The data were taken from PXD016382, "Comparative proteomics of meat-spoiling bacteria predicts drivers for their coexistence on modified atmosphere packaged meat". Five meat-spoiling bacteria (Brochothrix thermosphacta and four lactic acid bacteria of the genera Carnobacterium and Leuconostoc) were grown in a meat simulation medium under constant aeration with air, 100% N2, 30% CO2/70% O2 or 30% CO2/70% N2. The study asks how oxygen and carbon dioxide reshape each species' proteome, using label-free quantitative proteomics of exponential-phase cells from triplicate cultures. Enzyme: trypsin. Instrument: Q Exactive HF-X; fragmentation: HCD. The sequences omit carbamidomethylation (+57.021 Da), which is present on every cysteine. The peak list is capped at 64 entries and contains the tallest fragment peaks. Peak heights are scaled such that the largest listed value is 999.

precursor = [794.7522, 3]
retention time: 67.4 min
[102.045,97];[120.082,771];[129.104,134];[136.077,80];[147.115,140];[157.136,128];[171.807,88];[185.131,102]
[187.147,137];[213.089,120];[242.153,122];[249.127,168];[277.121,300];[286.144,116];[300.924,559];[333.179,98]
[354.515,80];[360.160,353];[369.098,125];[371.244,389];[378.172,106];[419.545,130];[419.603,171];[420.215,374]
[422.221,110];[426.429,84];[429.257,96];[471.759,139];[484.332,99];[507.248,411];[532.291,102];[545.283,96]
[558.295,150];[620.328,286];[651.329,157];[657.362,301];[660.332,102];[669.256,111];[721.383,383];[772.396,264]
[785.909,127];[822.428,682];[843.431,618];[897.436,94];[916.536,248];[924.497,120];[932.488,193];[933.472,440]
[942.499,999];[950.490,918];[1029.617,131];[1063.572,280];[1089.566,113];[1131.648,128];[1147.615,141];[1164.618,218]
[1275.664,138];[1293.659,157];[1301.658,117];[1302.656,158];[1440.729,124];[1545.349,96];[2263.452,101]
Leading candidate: KDATAAVDAVFETIQTTLSSGEK
Confidence: 99%
Mods: none; Formula: C102H168N26O39; Calculated monoisotopic mass: 2381.1962 Da; Share of listed intensity explained: 75%; Bond coverage: 16 of 22; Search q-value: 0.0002; Taxon: Carnobacterium maltaromaticum; Measured neutral mass: 2381.235 Da; Order taken from the database: K1-A6, G21-E22
Interpreted peaks:
- y1, 147.115
- y3, 333.179
- y4, 420.215
- y5, 507.248
- y6, 620.328
- y7, 721.383
- y8, 822.428
- y9, 950.490
- y10, 1063.572
- y10++, 532.291
- y11, 1164.618
- y12, 1293.659
- y13, 1440.729
- b6, 558.295
- b7, 657.362
- b8, 772.396
- b9, 843.431
- b9++, 422.221
- b10, 942.499
- b10++, 471.759
- b11, 1089.566
- b11++, 545.283
- b13++, 660.332
- y1-H2O, 129.104
- y9-H2O, 932.488
- y9-NH3, 933.472
- y11-NH3, 1147.615
- y12-H2O, 1275.664
- b10-H2O, 924.497
- b13-H2O, 1301.658
- b13-NH3, 1302.656
- b13-H2O++, 651.329
- int. IQ, 242.153
- int. FE-CO, 249.127
- int. FE, 277.121
- int. AVD, 286.144
- int. FET-H2O, 360.160
- int. FET, 378.172
- immonium F, 120.082